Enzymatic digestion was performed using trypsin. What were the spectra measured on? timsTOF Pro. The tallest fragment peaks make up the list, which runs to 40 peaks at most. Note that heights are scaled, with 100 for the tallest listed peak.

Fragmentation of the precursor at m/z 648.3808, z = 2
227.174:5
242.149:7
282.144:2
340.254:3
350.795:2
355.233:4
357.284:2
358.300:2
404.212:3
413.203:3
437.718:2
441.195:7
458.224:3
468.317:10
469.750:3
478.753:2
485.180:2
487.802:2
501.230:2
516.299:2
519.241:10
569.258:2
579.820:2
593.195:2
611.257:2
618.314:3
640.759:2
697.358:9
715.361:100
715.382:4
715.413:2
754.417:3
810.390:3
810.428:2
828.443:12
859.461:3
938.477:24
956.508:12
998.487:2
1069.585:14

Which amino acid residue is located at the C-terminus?
K, that is, lysine.

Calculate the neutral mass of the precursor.
Result 1294.747 Da; calc: (m/z − 1.00728) × 2.

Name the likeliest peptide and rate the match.
ILLQIPVDEQK
Certainty: confident

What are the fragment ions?
227.17 [b(2)], 242.15 [int. LQ], 340.25 [b(3)], 355.23 [int. LLQ], 404.21 [y(3)], 441.20 [int. PVDE], 468.32 [b(4)], 469.75 [y(8)-H2O^2], 478.75 [y(8)^2], 501.23 [y(4)-H2O], 519.24 [y(4)], 569.26 [int. PVDEQ], 618.31 [y(5)], 697.36 [y(6)-H2O], 715.36 [y(6)], 810.43 [y(7)-H2O], 828.44 [y(7)], 956.51 [y(8)], 1069.59 [y(9)]

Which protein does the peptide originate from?
Serine peptidase inhibitor, Kunitz type 1 a (GSONMT00074344001, A0A060WMV9, Oncorhynchus mykiss), residues 394 to 404 (other genes whose proteins hold it: 8).

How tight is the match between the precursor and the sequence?
The error is -2.0 ppm relative to the theoretical m/z of 648.3821.

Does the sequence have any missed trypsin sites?
None.